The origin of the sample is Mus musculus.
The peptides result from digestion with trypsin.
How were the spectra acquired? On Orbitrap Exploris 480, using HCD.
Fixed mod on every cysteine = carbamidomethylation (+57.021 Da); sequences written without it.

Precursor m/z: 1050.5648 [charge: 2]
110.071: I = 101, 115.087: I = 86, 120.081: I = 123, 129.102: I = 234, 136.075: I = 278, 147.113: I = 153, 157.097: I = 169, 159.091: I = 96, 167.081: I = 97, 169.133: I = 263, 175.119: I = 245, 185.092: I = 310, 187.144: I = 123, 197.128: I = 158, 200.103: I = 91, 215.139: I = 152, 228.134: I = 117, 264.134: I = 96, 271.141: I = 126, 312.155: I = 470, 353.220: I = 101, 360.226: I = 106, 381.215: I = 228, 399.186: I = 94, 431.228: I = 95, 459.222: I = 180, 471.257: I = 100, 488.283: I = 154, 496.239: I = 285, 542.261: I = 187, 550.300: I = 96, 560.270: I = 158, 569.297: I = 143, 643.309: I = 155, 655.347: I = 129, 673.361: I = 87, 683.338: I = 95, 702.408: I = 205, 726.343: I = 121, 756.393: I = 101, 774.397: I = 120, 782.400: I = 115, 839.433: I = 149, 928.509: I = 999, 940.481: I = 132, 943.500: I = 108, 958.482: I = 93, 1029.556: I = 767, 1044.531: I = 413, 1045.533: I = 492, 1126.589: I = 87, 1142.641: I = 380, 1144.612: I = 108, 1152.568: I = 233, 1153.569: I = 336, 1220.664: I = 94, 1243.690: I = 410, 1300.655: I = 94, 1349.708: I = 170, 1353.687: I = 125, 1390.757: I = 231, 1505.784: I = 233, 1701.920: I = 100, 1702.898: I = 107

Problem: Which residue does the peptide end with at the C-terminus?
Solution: It is lysine (K).

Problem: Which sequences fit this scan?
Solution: LTPSPVDFTITPETLQNVK (0.99)

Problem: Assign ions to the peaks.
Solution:
- 928.509: y8
- 1029.556: y9
- 312.155: PVD internal
- 1243.690: y11
- 1142.641: y10
- 185.092: PS internal
- 496.239: PSPVD internal
- 129.102: y1-H2O
- 1505.784: y13
- 1390.757: y12
- 381.215: b4-H2O
- 702.408: y6
- 459.222: PVDF internal
- 157.097: PS-CO internal
- 197.128: b2-H2O
- 560.270: PVDFT internal
- 643.309: PSPVDF internal
- 488.283: y4
- 147.113: y1
- 215.139: b2
- 839.433: b8-H2O
- 940.481: b9-H2O
- 120.081: immonium F
- 187.144: a2
- 943.500: y17++
- 360.226: y3
- 1701.920: y15
- 471.257: y4-NH3
- 167.081: PS-H2O internal
- 683.338: PETLQN internal
- 399.186: SPVD internal
- 958.482: b9

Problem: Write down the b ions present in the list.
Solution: b2 and b9.

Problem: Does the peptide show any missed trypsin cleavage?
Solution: None present.

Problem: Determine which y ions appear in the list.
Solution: y1, y3, y4, y6, y8, y9, y10, y11, y12, y13, y15 and y17.

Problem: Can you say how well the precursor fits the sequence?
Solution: By calculation the m/z is 1050.5648, which means an error of 0.0 ppm.